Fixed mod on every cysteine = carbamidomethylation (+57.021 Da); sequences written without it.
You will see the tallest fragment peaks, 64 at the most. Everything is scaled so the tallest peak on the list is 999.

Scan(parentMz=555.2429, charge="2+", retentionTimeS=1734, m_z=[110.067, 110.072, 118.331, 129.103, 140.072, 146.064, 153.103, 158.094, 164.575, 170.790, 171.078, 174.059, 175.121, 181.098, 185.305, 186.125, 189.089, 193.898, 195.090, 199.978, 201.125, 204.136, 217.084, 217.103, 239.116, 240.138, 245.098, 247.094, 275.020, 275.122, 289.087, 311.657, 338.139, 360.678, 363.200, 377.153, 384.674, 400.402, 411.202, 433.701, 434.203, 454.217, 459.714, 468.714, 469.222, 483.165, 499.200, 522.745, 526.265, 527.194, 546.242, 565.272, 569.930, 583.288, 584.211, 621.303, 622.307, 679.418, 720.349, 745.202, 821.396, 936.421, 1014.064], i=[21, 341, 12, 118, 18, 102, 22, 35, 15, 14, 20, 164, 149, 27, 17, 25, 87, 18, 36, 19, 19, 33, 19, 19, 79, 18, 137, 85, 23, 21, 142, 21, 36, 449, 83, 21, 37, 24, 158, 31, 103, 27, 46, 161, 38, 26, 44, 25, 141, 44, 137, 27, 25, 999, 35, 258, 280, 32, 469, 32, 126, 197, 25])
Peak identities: 175.121 -> y1 +R, 363.200 -> y3 +ST, 526.265 -> y4 +Y, 583.288 -> y5 +G, 720.349 -> y6 +H, 360.678 -> y6 2+, 821.396 -> y7 +T, 411.202 -> y7 2+, 936.421 -> y8 +D, 468.714 -> y8 2+, 174.059 -> b1 +[Acetyl]-M, 289.087 -> b2 +D, 527.194 -> b4 +TH, 584.211 -> b5 +G, 158.094 -> y1-NH3, 565.272 -> y5-H2O, 459.714 -> y8-H2O 2+, 146.064 -> a1, 499.200 -> a4, 546.242 -> precursor-H2O 2+, 171.078 -> ST-H2O internal, 189.089 -> ST internal, 195.090 -> HG internal, 217.084 -> DT internal, 239.116 -> TH internal, 110.072 -> imm. H
First choice: [Acetyl]-MDTHGYSTR, almost certain
Elemental formula: C45H68N14O17S | Share of listed intensity explained: 71% | Bond coverage: 7 of 8

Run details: Material from Homo sapiens was analysed. Ion dissociation was performed by HCD.